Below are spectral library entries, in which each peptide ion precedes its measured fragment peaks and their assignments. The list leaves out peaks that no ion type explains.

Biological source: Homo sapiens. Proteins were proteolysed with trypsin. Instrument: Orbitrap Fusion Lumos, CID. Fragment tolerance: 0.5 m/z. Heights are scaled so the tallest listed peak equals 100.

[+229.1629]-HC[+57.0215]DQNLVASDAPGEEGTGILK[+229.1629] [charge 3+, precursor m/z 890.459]
(376.31 14) = y1
(442.72 13) = b5²⁺
(489.42 31) = y2
(499.32 39) = a2 or b6²⁺
(548.86 29) = b7²⁺
(584.32 18) = b8²⁺
(602.47 11) = y3
(606.38 17) = y10-H2O²⁺
(615.45 100) = y10²⁺
(642.25 11) = b3 or y11-H2O²⁺
(650.98 21) = y11²⁺
(659.55 29) = y4
(676.54 11) = b10-H2O²⁺
(685.41 62) = b10²⁺
(712.04 6) = b11-H2O²⁺
(720.96 63) = b11²⁺
(752.09 5) = y13²⁺
(760.58 11) = y5
(769.43 6) = b12²⁺
(787.56 7) = y14²⁺
(788.94 5) = b13-H2O²⁺
(817.60 34) = y6
(862.52 23) = b14²⁺
(918.09 5) = b15-H2O²⁺
(927.03 31) = b15²⁺
(946.67 23) = y7
(955.58 11) = b16²⁺
(997.24 20) = b17-H2O²⁺
(1006.06 24) = b17²⁺
(1025.53 5) = b18-H2O²⁺
(1034.60 21) = b18²⁺
(1075.73 5) = y8
(1082.15 6) = b19-H2O²⁺
(1091.19 44) = b19²⁺
(1096.62 20) = b7
(1132.68 9) = y9
(1138.64 5) = b20-H2O²⁺
(1147.67 33) = b20²⁺
(1167.69 12) = b8
(1211.76 7) = y10-H2O
(1229.78 84) = y10
(1230.71 9) = y10 13C
(1254.74 6) = b9
(1300.82 10) = y11
(1369.74 20) = b10
(1415.84 4) = y12
(1440.76 64) = b11
(1441.69 9) = b11 13C
(1502.90 5) = y13
(1573.94 9) = y14
How sure: 0.99

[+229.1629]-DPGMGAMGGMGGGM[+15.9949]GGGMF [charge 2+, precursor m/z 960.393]
(345.14 62) = b1
(630.29 47) = b4
(672.24 13) = y7
(729.38 14) = y8
(758.42 48) = b6
(786.36 70) = y9
(889.48 75) = b7
(946.54 23) = b8
(951.48 52) = prec-H2O²⁺
(974.40 17) = y11
(1003.64 17) = b9
(1031.50 81) = y12
(1134.59 68) = b10
(1162.47 47) = y13
(1191.56 17) = b11
(1233.57 14) = y14
(1248.58 17) = b12
(1290.58 42) = y15
(1305.65 14) = b13
(1452.71 75) = b14
(1557.67 28) = y18-H2O
(1566.74 20) = b16
(1575.67 100) = y18
How sure: 0.90

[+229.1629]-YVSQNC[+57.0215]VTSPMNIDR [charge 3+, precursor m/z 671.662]
(373.42 21) = y6²⁺
(417.05 14) = y7²⁺
(467.48 13) = y8²⁺
(517.32 11) = y4
(541.15 44) = b7²⁺
(579.56 7) = b3
(582.61 25) = b8-H2O²⁺
(591.66 67) = b8²⁺
(626.18 100) = b9-H2O²⁺
(630.34 30) = y5-H2O
(648.35 8) = y5
(654.16 27) = y11²⁺
(707.46 10) = b4
(717.96 12) = y12²⁺
(745.46 69) = y6
(746.46 42) = y6 13C
(832.47 37) = y7
(933.54 72) = y8
(981.50 8) = b6
(1032.64 11) = y9
(1080.62 8) = b7
How sure: 0.99